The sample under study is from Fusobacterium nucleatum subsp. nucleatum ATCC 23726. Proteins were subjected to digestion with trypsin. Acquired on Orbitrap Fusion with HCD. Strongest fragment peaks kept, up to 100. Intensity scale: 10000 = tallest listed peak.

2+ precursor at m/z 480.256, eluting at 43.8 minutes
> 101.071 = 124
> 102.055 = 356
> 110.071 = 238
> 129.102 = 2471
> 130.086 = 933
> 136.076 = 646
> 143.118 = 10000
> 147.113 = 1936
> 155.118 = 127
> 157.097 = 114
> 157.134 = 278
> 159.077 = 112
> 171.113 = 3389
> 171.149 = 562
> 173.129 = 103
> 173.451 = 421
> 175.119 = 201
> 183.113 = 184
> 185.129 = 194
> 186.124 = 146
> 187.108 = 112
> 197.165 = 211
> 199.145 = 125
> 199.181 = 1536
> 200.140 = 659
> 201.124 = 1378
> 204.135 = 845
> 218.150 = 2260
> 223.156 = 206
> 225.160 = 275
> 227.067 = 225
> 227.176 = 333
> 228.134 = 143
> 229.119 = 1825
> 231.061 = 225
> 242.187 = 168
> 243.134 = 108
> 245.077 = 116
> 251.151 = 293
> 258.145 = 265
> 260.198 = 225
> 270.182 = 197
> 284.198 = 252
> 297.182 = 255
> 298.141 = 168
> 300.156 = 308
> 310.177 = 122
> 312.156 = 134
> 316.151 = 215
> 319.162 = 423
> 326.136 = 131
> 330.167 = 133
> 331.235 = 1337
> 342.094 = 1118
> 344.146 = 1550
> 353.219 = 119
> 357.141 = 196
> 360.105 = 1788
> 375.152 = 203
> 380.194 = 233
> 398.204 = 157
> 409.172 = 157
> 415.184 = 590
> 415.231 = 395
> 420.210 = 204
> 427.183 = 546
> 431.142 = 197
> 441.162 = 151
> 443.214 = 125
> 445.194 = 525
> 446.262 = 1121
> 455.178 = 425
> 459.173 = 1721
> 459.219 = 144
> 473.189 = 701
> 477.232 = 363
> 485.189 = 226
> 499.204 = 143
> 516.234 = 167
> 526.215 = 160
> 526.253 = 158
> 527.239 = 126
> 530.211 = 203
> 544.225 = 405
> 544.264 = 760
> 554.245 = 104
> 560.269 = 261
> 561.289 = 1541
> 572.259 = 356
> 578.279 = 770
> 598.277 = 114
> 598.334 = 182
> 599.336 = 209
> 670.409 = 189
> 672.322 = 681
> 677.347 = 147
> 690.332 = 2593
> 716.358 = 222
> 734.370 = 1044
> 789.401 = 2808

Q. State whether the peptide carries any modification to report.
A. No modification to report.

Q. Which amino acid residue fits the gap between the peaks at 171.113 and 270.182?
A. Gap: 99.069 | Match: valine (V) | Residue mass: 99.068

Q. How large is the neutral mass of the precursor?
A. First m/z − 1.00728, then × 2: 958.497 Da.

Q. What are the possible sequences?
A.
1) AVVEDDLAK | 99%

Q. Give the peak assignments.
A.
y1	147.11
y2	218.15
y3	331.24
y4	446.26
y5	561.29
y6	690.33
y7	789.40
b2	171.11
b3	270.18
y1-H2O	129.10
y1-NH3	130.09
y2-H2O	200.14
y2-NH3	201.12
y5-NH3	544.26
y6-H2O	672.32
a2	143.12
a3	242.19
int(LA-CO)	157.13
int(VV-CO)	171.15
int(LA)	185.13
int(VV)	199.15
int(ED-H2O)	227.07
int(VE)	229.12
int(DD)	231.06
int(ED)	245.08
int(DLA)	300.16
int(VED-H2O)	326.14
int(EDD-H2O)	342.09
int(VED)	344.15
int(EDD)	360.11
int(DDLA)	415.18
int(VVED)	443.21
int(VEDD)	459.17
int(EDDL)	473.19
immonium E	102.06

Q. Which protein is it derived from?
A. Porphobilinogen deaminase (hemC, Q8RFP5), residues 272 to 280.

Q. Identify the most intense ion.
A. What appears at m/z 143.118 is a2, namely the first 2 residues (AV), charge 1+, minus CO.

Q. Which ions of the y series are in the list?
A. y1, y2, y3, y4, y5, y6 and y7.

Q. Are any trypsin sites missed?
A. Missed cleavages: none.